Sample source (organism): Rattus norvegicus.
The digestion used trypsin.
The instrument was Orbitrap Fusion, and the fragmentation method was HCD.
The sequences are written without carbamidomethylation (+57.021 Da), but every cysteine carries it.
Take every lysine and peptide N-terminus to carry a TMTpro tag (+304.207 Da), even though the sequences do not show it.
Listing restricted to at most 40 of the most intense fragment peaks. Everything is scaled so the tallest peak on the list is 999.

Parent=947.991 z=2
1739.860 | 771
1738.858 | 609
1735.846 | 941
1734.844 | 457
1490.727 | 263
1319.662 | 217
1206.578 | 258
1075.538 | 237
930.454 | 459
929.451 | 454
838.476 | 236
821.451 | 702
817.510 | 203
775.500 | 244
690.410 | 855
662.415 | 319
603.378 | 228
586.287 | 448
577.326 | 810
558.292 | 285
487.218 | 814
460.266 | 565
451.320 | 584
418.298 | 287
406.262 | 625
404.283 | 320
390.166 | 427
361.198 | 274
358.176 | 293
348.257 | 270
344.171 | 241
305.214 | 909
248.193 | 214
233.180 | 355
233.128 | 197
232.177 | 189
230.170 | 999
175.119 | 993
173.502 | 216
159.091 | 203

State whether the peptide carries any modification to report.
Modifications to report: none.

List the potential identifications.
{"TGNLMQPPYEVWR": "99%"}

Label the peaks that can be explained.
159.091 (immonium W), 175.119 (y(1)+), 305.214 (cleaved tag), 344.171 (y(2)-NH3+), 358.176 (int. PPY), 361.198 (y(2)+), 390.166 (int. PYE), 406.262 (b(1)+), 460.266 (y(3)+), 487.218 (int. PPYE), 577.326 (b(3)+), 586.287 (int. PPYEV), 662.415 (a(4)+), 690.410 (b(4)+), 821.451 (b(5)+), 929.451 (y(7)-NH3+), 930.454 (y(7)-NH3+ isotope)

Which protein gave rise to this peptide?
Syntaxin binding protein 5L (Stxbp5l, D3ZU84), residues 904 to 916.

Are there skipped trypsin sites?
None were missed.